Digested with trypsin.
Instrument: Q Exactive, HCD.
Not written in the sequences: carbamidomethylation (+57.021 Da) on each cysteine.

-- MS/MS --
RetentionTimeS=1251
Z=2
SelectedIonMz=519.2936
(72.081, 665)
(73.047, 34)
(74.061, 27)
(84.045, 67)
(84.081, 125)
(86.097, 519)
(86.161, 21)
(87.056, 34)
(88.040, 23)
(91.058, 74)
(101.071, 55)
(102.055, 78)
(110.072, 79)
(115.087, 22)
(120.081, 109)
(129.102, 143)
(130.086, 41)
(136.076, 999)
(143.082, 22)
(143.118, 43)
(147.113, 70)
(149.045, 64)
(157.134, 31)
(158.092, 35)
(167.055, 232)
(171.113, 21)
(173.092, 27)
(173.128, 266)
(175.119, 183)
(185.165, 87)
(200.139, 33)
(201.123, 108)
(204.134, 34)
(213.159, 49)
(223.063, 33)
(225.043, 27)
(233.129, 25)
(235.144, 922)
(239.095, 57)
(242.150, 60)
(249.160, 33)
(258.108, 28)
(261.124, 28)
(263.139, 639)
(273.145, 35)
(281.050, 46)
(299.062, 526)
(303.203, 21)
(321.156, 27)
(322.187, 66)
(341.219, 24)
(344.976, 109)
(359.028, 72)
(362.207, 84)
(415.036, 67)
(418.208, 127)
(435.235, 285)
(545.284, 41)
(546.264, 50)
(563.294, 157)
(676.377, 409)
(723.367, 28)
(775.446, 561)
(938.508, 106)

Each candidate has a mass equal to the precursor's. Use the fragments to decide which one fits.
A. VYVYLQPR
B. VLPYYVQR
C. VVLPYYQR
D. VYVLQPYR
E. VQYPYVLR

(D)
A count of matched b and y ions gives 6 for A, 3 for B, 2 for C, 8 for D and 2 for E.

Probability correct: 0.99
Matched peaks:
* 72.081 = imm V
* 84.045 = imm Q-NH3
* 86.097 = imm L/I
* 101.071 = imm Q
* 136.076 = imm Y
* 158.092 = y1-NH3
* 175.119 = y1
* 185.165 = internal-VL-CO
* 213.159 = internal-VL
* 233.129 = internal-PY-CO
* 235.144 = a2
* 242.150 = internal-LQ
* 261.124 = internal-PY
* 263.139 = b2
* 321.156 = y2-NH3
* 341.219 = internal-VLQ
* 362.207 = b3
* 418.208 = y3-NH3
* 435.235 = y3
* 545.284 = y4-H2O
* 546.264 = y4-NH3
* 563.294 = y4
* 676.377 = y5
* 775.446 = y6
* 938.508 = y7